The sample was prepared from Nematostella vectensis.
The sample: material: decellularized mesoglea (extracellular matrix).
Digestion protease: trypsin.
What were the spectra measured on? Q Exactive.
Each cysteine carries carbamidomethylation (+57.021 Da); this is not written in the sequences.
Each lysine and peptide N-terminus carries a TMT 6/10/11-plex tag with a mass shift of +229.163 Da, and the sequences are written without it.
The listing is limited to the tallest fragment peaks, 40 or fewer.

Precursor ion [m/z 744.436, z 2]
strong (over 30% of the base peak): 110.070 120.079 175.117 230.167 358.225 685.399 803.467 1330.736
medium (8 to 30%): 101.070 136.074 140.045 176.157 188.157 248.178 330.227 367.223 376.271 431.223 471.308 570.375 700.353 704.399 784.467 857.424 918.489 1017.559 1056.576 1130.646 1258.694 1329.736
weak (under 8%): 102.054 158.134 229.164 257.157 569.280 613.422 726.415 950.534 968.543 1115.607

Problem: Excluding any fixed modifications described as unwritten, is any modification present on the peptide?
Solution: Yes, it is modified: deamidation on N4.

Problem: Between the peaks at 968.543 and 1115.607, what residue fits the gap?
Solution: The gap comes to 147.064. The residue that fits is phenylalanine (F), residue mass 147.068.

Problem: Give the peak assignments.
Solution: y1 175.117, y6 704.399, y7 803.467, y8 918.489, y9 1017.559, y10 1130.646, b1 358.225, b2 471.308, b3 570.375, b4 685.399, b5 784.467, b7 968.543, b8 1115.607, y2-NH3 257.157, b7-H2O 950.534, a1 330.227, internal VPSF 431.223, imm Q 101.070, imm F 120.079, cleaved tag 230.167

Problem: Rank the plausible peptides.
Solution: QLVN(deam)VPSFVVR, 99%

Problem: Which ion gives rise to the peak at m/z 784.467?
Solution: The peak at m/z 784.467 comes from b5, that is, the first 5 residues (QLVNV), charge 1+.

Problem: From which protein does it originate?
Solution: Small ribosomal subunit protein uS4 (NEMVEDRAFT_v1g237468, A7SS49), residues 137 to 147; number of other genes with the same peptide: 1.

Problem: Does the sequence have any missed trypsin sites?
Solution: Missed cleavages: none.